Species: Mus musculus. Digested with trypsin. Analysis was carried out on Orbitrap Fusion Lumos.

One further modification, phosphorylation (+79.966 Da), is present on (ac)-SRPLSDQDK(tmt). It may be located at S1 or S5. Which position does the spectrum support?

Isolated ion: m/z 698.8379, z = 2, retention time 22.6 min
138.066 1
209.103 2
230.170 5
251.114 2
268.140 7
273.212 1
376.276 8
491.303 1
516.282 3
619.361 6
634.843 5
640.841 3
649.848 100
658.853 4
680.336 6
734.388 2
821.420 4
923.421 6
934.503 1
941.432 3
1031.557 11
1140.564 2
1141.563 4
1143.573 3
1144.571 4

When tested against y7++ at 516.282, y5 at 821.420 and y7 at 1031.557, the placement at S1 holds and the placement at S5 does not. Site assignment: S1 ((ac)-S(ph)RPLSDQDK(tmt)).

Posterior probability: 99%
What each peak is: 376.276: y1, 491.303: y2, 619.361: y3, 734.388: y4, 821.420: y5, 934.503: y6, 1031.557: y7, 516.282: y7++, 268.140: b2-H3PO4, 680.336: b6-H3PO4, 923.421: b8-H3PO4, 649.848: p-H3PO4++, 230.170: tag ion